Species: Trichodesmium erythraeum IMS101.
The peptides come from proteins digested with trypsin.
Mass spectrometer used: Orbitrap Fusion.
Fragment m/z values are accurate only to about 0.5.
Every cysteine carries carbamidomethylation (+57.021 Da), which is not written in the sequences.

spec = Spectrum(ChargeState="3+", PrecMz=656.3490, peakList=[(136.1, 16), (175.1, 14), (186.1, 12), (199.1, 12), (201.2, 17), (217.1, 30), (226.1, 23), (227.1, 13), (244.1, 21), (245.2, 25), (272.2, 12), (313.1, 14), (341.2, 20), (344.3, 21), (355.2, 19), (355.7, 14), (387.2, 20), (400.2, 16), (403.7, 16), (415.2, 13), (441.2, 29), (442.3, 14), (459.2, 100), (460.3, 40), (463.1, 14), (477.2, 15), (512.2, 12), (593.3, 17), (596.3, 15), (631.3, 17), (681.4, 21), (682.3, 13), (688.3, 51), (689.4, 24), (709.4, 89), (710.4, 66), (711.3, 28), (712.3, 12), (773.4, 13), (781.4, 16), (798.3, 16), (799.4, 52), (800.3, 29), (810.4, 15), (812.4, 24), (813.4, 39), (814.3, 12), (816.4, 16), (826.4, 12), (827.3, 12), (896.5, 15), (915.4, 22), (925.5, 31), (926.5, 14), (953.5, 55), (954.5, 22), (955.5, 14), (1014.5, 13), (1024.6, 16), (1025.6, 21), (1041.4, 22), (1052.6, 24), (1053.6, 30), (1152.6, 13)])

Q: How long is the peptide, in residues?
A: The peptide has 18 residues.

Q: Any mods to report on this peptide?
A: No reportable modification.

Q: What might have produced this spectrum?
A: {"VVREPQPFVVQGGDPQSK": 0.99}

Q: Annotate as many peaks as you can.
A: 199.1 [b2] | 217.1 [y2-NH3] | 355.2 [b3] | 403.7 [b7++] | 441.2 [y4-H2O] | 459.2 [y4] | 460.3 [y4 isotope] | 477.2 [b8++] | 631.3 [y6] | 681.4 [a6] | 688.3 [y7] | 689.4 [y7 isotope] | 709.4 [b6] | 799.4 [y8-NH3] | 800.3 [y8-NH3 isotope] | 816.4 [y8] | 915.4 [y9] | 925.5 [a8 or y17-H2O++] | 953.5 [b8] | 954.5 [b8 isotope] | 1014.5 [y10] | 1052.6 [b9]

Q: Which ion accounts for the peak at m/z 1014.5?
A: m/z 1014.5: y10, the last 10 residues (VVQGGDPQSK), charge 1+.

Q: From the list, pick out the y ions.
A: y4, y6, y7, y8, y9 and y10.